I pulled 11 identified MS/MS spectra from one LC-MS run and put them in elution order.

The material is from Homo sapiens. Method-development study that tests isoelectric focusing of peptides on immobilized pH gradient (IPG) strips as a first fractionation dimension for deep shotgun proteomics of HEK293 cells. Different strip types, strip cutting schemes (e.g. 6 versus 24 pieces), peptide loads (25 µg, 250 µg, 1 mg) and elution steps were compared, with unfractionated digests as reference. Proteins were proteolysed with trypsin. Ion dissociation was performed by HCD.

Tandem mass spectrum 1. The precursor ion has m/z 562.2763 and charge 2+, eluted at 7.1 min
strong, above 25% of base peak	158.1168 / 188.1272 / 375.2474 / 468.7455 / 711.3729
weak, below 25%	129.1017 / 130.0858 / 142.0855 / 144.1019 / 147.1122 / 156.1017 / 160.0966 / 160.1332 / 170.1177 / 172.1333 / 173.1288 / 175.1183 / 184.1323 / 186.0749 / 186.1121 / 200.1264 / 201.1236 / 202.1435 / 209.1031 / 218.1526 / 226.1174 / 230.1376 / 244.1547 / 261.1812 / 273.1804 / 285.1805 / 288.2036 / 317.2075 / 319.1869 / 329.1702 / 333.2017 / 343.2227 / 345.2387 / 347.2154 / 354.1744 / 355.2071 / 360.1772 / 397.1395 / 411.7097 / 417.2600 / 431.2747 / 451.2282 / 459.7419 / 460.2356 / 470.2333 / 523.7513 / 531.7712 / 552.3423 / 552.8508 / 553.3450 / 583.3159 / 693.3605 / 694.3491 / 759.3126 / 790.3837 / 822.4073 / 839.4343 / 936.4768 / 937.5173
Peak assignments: 468.7455 -> y8++ | 711.3729 -> y6 | 130.0858 -> y1-NH3 | 936.4768 -> y8 | 583.3159 -> y5 | 355.2071 -> y3 | 694.3491 -> y6-NH3 | 460.2356 -> y8-NH3++ | 839.4343 -> y7 | 147.1122 -> y1 | 470.2333 -> y4 | 822.4073 -> y7-NH3 | 129.1017 -> y1-H2O | 354.1744 -> int(PQQ) | 411.7097 -> y7-NH3++ | 201.1236 -> y2-NH3 | 459.7419 -> y8-H2O++ | 693.3605 -> y6-H2O
Peptide: [Carbamyl]-GSPQQIDHAK (99%)
Explained intensity: 34% | Organism: Homo sapiens | Measured neutral mass: 1122.538 Da

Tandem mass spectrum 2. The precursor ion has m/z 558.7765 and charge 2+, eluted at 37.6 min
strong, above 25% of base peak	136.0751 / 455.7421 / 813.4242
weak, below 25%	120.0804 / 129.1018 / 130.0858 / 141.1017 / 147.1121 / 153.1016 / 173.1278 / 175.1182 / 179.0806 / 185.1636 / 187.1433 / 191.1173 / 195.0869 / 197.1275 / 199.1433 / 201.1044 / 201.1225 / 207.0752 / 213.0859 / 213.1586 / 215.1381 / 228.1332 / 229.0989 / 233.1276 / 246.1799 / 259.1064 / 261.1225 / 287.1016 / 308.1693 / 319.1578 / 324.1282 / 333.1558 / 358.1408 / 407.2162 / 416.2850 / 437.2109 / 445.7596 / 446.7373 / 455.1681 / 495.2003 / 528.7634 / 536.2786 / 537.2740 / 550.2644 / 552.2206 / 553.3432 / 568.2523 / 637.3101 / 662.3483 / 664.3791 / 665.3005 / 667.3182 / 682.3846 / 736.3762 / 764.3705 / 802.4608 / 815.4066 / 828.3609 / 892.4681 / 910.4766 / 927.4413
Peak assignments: 455.7421 -> y8++ | 136.0751 -> Y immonium | 813.4242 -> y7 | 910.4766 -> y8 | 147.1121 -> y1 | 682.3846 -> y6 | 179.0806 -> a1 | 129.1018 -> y1-H2O | 553.3432 -> y5 | 130.0858 -> y1-NH3 | 665.3005 -> int(PMEHGI) | 201.1044 -> int(PM-CO) | 246.1799 -> y2 | 416.2850 -> y4 | 229.0989 -> int(PM) | 552.2206 -> int(PMEHG) | 207.0752 -> b1 | 358.1408 -> int(PME) | 550.2644 -> precursor-NH3++ | 407.2162 -> y7++ | 664.3791 -> y6-H2O | 308.1693 -> int(HGI) | 185.1636 -> int(IV-CO) | 324.1282 -> int(EHG) | 446.7373 -> y8-H2O++ | 213.1586 -> int(IV) | 892.4681 -> y8-H2O | 437.2109 -> int(EHGI) | 495.2003 -> int(PMEH) | 195.0869 -> int(HG) | 455.1681 -> int(MEHG)
Peptide: [Carbamyl]-YPMEHGIVK (99%)
Explained intensity: 71% | Organism: Homo sapiens | Measured neutral mass: 1115.538 Da

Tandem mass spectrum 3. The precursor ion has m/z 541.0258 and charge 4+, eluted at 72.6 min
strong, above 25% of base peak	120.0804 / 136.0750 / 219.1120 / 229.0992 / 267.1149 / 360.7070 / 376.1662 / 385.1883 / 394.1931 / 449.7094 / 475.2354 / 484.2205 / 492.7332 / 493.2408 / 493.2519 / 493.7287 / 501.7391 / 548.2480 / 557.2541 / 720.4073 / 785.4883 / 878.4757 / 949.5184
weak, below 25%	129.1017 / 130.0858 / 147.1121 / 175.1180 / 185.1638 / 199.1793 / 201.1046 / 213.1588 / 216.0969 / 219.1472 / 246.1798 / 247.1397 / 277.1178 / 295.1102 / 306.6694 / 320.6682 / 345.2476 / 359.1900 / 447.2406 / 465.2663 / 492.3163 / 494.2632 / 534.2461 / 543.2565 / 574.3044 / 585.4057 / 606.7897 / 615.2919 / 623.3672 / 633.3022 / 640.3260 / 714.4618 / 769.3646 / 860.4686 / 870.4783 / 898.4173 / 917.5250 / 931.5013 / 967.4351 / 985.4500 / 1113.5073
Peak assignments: 557.2541 -> b9++ | 449.7094 -> b7++ | 720.4073 -> y6 | 484.2205 -> b8-H2O++ | 548.2480 -> b9-H2O++ | 120.0804 -> F immonium | 878.4757 -> y8 | 385.1883 -> b6++ | 376.1662 -> int(PMF) | 394.1931 -> b3 | 475.2354 -> int(PMFV) | 360.7070 -> y6++ | 949.5184 -> y9 | 229.0992 -> int(PM) | 640.3260 -> b5 | 147.1121 -> y1 | 129.1017 -> y1-H2O | 860.4686 -> y8-H2O | 931.5013 -> y9-H2O | 492.3163 -> y4 | 769.3646 -> b6 | 606.7897 -> b10++ | 898.4173 -> b7 | 985.4500 -> b8 | 216.0969 -> int(SQ) | 130.0858 -> y1-NH3 | 246.1798 -> y2 | 320.6682 -> b5++ | 277.1178 -> int(FE) | 1113.5073 -> b9 | 967.4351 -> b8-H2O | 633.3022 -> b11-H2O++ | 201.1046 -> int(PM-CO) | 574.3044 -> int(PMFVV) | 345.2476 -> y3
Peptide: [Carbamyl]-RGHVFEESQVAGTPMFVVK (99%)
Explained intensity: 62% | Organism: Homo sapiens | Measured neutral mass: 2160.074 Da

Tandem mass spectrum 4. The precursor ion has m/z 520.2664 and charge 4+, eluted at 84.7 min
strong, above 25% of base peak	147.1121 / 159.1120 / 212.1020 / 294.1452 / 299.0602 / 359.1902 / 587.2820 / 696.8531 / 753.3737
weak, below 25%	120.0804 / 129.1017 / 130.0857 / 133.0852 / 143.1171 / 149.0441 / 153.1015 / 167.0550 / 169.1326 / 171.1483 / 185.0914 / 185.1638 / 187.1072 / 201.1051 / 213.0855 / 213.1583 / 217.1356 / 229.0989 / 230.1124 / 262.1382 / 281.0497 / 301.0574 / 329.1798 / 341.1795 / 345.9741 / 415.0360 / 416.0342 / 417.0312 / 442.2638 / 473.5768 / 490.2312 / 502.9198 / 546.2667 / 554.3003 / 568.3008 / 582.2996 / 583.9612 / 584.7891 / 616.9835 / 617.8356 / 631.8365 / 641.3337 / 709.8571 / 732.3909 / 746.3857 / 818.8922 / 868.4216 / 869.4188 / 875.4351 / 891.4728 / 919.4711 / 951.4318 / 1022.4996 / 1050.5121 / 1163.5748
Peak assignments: 359.1902 -> y3 | 587.2820 -> y5 | 696.8531 -> b13++ | 294.1452 -> y5++ | 753.3737 -> y14++ | 212.1020 -> b2-H2O | 147.1121 -> y1 | 329.1798 -> b3 | 185.1638 -> int(VL-CO) | 616.9835 -> y17+++ | 583.9612 -> y16+++ | 818.8922 -> y15++ | 201.1051 -> int(PM-CO) | 129.1017 -> y1-H2O | 262.1382 -> y2 | 230.1124 -> b2 | 641.3337 -> y12++ | 213.1583 -> int(VL) | 130.0857 -> y1-NH3 | 229.0989 -> int(PM) | 584.7891 -> y11++ | 746.3857 -> b14++ | 546.2667 -> y15+++ | 473.5768 -> y13+++ | 213.0855 -> int(PD) | 490.2312 -> y4 | 709.8571 -> y13++ | 875.4351 -> y16++ | 341.1795 -> y3-H2O | 442.2638 -> b4 | 185.0914 -> int(PD-CO)
Peptide: [Carbamyl]-SVVLMSHLGRPDGVPMPDK (99%)
Explained intensity: 61% | Organism: Homo sapiens | Measured neutral mass: 2077.036 Da

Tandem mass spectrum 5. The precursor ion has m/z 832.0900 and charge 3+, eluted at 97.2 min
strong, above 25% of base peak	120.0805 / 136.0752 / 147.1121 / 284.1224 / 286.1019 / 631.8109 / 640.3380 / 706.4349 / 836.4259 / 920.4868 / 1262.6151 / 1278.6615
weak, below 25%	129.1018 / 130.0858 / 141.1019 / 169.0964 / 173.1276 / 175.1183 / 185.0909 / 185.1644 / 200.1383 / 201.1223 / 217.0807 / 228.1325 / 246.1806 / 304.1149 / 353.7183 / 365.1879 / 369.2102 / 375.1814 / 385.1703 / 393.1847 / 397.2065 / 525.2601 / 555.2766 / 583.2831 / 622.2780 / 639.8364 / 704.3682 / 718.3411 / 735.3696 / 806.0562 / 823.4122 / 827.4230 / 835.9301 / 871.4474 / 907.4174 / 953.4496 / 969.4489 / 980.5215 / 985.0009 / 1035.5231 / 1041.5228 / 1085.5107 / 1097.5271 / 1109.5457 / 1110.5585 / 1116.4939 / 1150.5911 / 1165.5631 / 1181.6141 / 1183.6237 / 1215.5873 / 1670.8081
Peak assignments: 1278.6615 -> y11 | 284.1224 -> b3 | 640.3380 -> y11++ iso1 | 920.4868 -> b9 | 836.4259 -> y15++ iso1 | 120.0805 -> F immonium | 147.1121 -> y1 | 639.8364 -> y11++ | 835.9301 -> y15++ | 129.1018 -> y1-H2O | 871.4474 -> y16++ | 985.0009 -> y18++ | 246.1806 -> y2 | 369.2102 -> a4 | 525.2601 -> b5 | 1165.5631 -> b22-NH3++ | 397.2065 -> b4 | 393.1847 -> int(PGTH) | 1181.6141 -> y10 | 1215.5873 -> b12 | 130.0858 -> y1-NH3 | 169.0964 -> b2 | 735.3696 -> b7-NH3 | 827.4230 -> y15-NH3++ | 141.1019 -> a2 | 622.2780 -> b6-NH3
Peptide: PADLQNLAPGTHPPFITFNSEVK as its M+1 isotope (90%)
Explained intensity: 44% | Organism: Homo sapiens | Measured neutral mass: 2493.248 Da (M+1 peak)

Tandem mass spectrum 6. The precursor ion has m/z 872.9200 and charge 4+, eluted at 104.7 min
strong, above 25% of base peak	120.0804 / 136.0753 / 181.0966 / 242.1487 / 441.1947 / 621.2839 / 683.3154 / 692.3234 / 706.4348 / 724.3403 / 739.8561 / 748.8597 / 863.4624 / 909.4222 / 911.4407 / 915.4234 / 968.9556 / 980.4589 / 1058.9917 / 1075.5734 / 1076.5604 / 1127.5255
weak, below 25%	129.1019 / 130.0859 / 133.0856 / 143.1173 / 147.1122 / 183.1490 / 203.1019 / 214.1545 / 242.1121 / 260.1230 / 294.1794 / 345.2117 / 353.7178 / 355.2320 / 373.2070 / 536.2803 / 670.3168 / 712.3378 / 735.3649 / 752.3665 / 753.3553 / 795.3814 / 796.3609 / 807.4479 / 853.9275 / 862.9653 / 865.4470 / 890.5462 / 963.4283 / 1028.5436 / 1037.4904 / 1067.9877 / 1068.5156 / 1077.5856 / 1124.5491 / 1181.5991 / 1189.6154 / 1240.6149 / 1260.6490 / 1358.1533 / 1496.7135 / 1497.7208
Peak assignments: 968.9556 -> b17++ | 683.3154 -> b12-H2O++ | 739.8561 -> b13-H2O++ | 980.4589 -> y9 | 1127.5255 -> y10 | 748.8597 -> b13++ | 724.3403 -> y6 | 909.4222 -> y8 | 441.1947 -> int(PLDD) | 1058.9917 -> b19-H2O++ | 120.0804 -> F immonium | 692.3234 -> b12++ | 911.4407 -> b16++ | 136.0753 -> Y immonium | 130.0859 -> y1-NH3 | 1240.6149 -> y11 | 853.9275 -> b15++ | 536.2803 -> y4 | 1497.7208 -> b13 iso1 | 1496.7135 -> b13 | 712.3378 -> b19+++ | 795.3814 -> y7 | 1124.5491 -> b20++ | 294.1794 -> y2 | 373.2070 -> int(SATI) | 129.1019 -> y1-H2O | 260.1230 -> b4-H2O++ | 1037.4904 -> b8 | 147.1122 -> y1 | 963.4283 -> y9-NH3
Peptide: RNEHTYVHSSATIPLDDPTLLFANAGMNQFK as its M+1 isotope (90%)
Explained intensity: 58% | Organism: Homo sapiens | Measured neutral mass: 3487.651 Da (M+1 peak)

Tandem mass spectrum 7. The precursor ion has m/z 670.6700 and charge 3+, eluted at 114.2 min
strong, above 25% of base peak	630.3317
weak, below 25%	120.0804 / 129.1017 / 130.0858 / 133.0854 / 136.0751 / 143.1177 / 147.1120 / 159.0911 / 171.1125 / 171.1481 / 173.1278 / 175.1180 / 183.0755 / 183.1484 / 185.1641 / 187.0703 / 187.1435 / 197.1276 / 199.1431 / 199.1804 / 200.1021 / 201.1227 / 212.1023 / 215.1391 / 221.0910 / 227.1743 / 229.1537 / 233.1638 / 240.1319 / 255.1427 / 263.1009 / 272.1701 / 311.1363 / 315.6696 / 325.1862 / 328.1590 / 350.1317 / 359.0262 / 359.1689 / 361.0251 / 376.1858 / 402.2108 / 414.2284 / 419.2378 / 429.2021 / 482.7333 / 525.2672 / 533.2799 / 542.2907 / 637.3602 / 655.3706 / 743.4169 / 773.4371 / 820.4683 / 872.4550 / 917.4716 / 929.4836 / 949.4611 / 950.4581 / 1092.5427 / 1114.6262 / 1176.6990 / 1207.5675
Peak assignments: 630.3317 -> y5 | 136.0751 -> Y immonium | 315.6696 -> y5++ | 120.0804 -> F immonium | 929.4836 -> y8 | 743.4169 -> y6 | 533.2799 -> y4 | 872.4550 -> y7 | 655.3706 -> b6 | 542.2907 -> b5 | 212.1023 -> int(PN) | 272.1701 -> y2 | 419.2378 -> y3 | 200.1021 -> int(QA) | 175.1180 -> y1 | 917.4716 -> b8 | 1092.5427 -> y9 | 197.1276 -> b2-H2O | 255.1427 -> y2-NH3 | 263.1009 -> int(FD) | 414.2284 -> b4 | 215.1391 -> b2 | 637.3602 -> b6-H2O | 525.2672 -> b5-NH3 | 1207.5675 -> y10 | 359.1689 -> int(PNF) | 376.1858 -> int(IFD) | 187.1435 -> a2 | 221.0910 -> int(YG) | 402.2108 -> y3-NH3 | 325.1862 -> b3-H2O | 187.0703 -> int(GE) | 350.1317 -> int(YGE) | 328.1590 -> int(QAQ)
Peptide: LTQAQIFDYGEIPNFPR as its M+1 isotope (90%)
Explained intensity: 73% | Organism: Homo sapiens | Measured neutral mass: 2008.988 Da (M+1 peak)

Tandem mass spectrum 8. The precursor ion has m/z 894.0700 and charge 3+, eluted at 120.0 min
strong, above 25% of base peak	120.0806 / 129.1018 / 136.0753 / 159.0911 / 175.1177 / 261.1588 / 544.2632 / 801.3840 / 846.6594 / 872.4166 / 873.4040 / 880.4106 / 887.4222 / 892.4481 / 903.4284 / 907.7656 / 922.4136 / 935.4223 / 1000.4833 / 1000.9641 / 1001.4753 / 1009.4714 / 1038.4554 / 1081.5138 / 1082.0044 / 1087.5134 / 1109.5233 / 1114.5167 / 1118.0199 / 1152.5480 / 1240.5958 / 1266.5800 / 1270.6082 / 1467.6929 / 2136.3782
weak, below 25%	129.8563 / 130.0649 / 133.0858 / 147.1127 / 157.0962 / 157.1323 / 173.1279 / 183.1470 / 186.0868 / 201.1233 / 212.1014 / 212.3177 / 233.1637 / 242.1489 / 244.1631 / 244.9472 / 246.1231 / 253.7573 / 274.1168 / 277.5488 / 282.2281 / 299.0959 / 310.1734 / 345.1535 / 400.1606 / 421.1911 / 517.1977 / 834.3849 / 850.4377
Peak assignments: 159.0911 -> W immonium | 935.4223 -> y16-NH3++ | 1009.4714 -> y8 | 1082.0044 -> y18++ | 872.4166 -> y7 | 175.1177 -> y1 | 801.3840 -> y6 | 136.0753 -> Y immonium | 1266.5800 -> y11 | 1000.4833 -> y17++ | 544.2632 -> y4 | 517.1977 -> b5 | 345.1535 -> int(SWA)
Peptide: GDSWAYIQYESLDAAHAAWTHMR as its M+1 isotope (90%)
Explained intensity: 33% | Organism: Homo sapiens | Measured neutral mass: 2679.188 Da (M+1 peak)

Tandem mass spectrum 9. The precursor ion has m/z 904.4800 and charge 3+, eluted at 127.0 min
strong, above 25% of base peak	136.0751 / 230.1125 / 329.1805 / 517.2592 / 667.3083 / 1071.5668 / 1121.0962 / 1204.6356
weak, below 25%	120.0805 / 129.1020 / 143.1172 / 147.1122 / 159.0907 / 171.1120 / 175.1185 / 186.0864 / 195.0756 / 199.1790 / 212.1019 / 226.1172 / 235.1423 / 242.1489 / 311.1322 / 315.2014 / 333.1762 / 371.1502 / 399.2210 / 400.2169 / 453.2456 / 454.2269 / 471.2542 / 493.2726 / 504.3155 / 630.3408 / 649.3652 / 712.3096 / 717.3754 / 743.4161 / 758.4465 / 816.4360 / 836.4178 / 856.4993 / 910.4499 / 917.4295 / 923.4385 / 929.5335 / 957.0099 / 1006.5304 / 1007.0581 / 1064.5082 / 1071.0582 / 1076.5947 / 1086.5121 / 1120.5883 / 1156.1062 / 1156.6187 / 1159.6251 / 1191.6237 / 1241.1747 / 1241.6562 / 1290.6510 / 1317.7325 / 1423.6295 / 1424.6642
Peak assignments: 230.1125 -> b2 | 517.2592 -> y5 | 1204.6356 -> y12 | 329.1805 -> b3 | 1071.5668 -> y21++ iso1 | 1121.0962 -> y22++ iso1 | 1191.6237 -> y24++ | 717.3754 -> y7 | 1120.5883 -> y22++ | 1006.5304 -> y20++ | 471.2542 -> b5 | 630.3408 -> y6 | 400.2169 -> b4 | 1071.0582 -> y21++ | 120.0805 -> F immonium | 129.1020 -> y1-H2O | 929.5335 -> y9 | 143.1172 -> int(VA-CO) | 147.1122 -> y1 | 816.4360 -> y8 | 242.1489 -> int(VAA) | 171.1120 -> int(VA) | 212.1019 -> b2-H2O | 1317.7325 -> y13 | 1241.1747 -> y25++ | 1156.1062 -> y23++ | 1076.5947 -> y10 | 333.1762 -> y3 | 453.2456 -> b5-H2O | 454.2269 -> b5-NH3
Peptide: TQVAAVETGGITQHIGAFLVSLPSGEK as its M+1 isotope (90%)
Explained intensity: 61% | Organism: Homo sapiens | Measured neutral mass: 2710.418 Da (M+1 peak)

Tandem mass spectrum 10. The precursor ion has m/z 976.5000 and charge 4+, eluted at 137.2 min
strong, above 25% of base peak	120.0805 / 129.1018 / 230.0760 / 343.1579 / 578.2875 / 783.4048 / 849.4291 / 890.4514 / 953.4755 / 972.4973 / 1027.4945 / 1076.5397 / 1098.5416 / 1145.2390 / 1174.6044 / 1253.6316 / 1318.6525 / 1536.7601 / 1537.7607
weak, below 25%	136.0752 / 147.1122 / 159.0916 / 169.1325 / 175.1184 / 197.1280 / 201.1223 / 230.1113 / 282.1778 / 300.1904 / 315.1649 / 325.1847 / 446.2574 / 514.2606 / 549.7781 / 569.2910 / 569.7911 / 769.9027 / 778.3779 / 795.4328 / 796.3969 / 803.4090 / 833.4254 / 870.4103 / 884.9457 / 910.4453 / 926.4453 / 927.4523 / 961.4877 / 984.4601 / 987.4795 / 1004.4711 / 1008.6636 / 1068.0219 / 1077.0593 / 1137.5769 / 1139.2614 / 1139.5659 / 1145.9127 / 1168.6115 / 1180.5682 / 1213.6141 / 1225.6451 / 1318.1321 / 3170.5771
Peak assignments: 1174.6044 -> y23++ | 230.0760 -> b2 | 953.4755 -> y19++ | 129.1018 -> y1-H2O | 1253.6316 -> y25++ | 1537.7607 -> b14-H2O | 890.4514 -> y9 | 343.1579 -> b3 | 849.4291 -> y17++ | 578.2875 -> b10++ | 1076.5397 -> y21++ | 1098.5416 -> y11 | 1027.4945 -> y10 | 120.0805 -> F immonium | 783.4048 -> y23+++ | 514.2606 -> y10++ | 884.9457 -> y18++ | 569.7911 -> b10-H2O++ iso1 | 569.2910 -> b10-H2O++ | 147.1122 -> y1 | 315.1649 -> a3 | 795.4328 -> b7 | 325.1847 -> int(PNL) | 169.1325 -> int(PV-CO) | 446.2574 -> y4 | 549.7781 -> y11++ | 1137.5769 -> b10-H2O | 1068.0219 -> y21-NH3++ | 778.3779 -> b14++ | 833.4254 -> y8 | 282.1778 -> int(SVL-H2O) | 300.1904 -> int(SVL) | 230.1113 -> int(QT) | 197.1280 -> int(PV)
Peptide: [Carbamyl]-DAIKPNLMQTLEGTPVFVHAGPFANIAHGNSSVLADK (90%)
Explained intensity: 63% | Organism: Homo sapiens | Measured neutral mass: 3901.971 Da

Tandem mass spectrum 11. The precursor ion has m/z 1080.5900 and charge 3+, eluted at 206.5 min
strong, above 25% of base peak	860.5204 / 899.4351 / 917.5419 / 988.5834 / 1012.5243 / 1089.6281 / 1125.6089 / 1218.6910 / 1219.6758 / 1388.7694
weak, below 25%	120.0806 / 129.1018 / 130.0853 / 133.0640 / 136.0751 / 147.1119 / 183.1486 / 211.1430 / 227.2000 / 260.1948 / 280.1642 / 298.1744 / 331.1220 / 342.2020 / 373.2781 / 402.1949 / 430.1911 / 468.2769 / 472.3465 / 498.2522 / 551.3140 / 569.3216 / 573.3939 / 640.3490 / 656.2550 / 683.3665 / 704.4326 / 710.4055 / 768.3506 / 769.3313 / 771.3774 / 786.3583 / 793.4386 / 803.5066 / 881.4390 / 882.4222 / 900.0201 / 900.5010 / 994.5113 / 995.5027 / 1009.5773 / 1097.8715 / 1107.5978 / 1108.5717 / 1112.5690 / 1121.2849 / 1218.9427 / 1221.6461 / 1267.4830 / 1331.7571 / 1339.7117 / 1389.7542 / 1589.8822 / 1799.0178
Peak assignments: 917.5419 -> y9 | 1089.6281 -> y11 | 1388.7694 -> y14 | 1012.5243 -> b9 | 899.4351 -> b8 | 988.5834 -> y10 | 860.5204 -> y8 | 1125.6089 -> b10 | 373.2781 -> y3 | 430.1911 -> b4 | 995.5027 -> b9-NH3 | 280.1642 -> int(VTP-H2O) | 1799.0178 -> y18 | 769.3313 -> b7-NH3 | 768.3506 -> b7-H2O | 147.1119 -> y1 | 882.4222 -> b8-NH3 | 573.3939 -> y5 | 704.4326 -> y6 | 786.3583 -> b7 | 402.1949 -> a4 | 298.1744 -> int(VTP) | 1108.5717 -> b10-NH3 | 183.1486 -> int(PL-CO) | 994.5113 -> b9-H2O | 260.1948 -> y2 | 900.0201 -> y18++ | 331.1220 -> b3 | 1339.7117 -> b12 | 656.2550 -> b6-NH3 | 468.2769 -> int(PLSLG) | 1331.7571 -> y13 | 342.2020 -> int(DLL) | 803.5066 -> y7 | 130.0853 -> y1-NH3 | 129.1018 -> y1-H2O | 211.1430 -> int(PL) | 1107.5978 -> b10-H2O | 472.3465 -> y4 | 881.4390 -> b8-H2O
Peptide: SENVQDLLLLDVTPLSLGIETAGGVMTVLIK as its M+1 isotope (90%)
Explained intensity: 76% | Organism: Homo sapiens | Measured neutral mass: 3238.748 Da (M+1 peak)